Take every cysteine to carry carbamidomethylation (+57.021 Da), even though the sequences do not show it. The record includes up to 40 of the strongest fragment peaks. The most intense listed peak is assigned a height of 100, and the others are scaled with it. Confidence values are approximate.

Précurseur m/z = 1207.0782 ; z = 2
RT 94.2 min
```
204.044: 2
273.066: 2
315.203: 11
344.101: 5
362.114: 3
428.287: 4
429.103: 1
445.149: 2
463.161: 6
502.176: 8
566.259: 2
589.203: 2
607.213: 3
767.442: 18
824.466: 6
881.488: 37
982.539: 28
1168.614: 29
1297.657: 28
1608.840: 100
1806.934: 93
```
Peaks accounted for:
y3+ +PAK 315.203
y4+ +L 428.287
y8+ 767.442
y9+ +G 824.466
y10+ +G 881.488
y11+ +T 982.539
y12+ +W 1168.614
y13+ +E 1297.657
y16+ +PTL 1608.840
y18+ +PT 1806.934
b1+ +[+43.0058]-C 204.044
b3+ +SA 362.114
b4+ +T 463.161
b6+ +GS 607.213
b2-H2O+ 273.066
b3-H2O+ 344.101
b4-H2O+ 445.149
b5-H2O+ 502.176
b6-H2O+ 589.203
Candidates, best first:
  [+43.0058]-CSATGSPTPTLEWTGGPGGQLPAK | good, 90%
Modified residues: carbamylation on the N-terminus | Molecular formula: C103H161N29O36S | Theoretical neutral mass: 2412.1380 Da | Mass error: +1.6 ppm | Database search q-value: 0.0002 | Measured neutral mass: 2412.142 Da | Residues the ladder does not order: S2-A3, G5-S6, P7-T8, P9-L11, P17-Q20, P22-K24

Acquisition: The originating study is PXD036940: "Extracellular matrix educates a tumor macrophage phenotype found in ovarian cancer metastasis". The sample comes from Homo sapiens. Experimental condition: clinical group: ovarian cancer metastasis; extract: ECM enrichment, urea solubilization, trypsin digest. The digestion used trypsin. These spectra were measured on Q Exactive.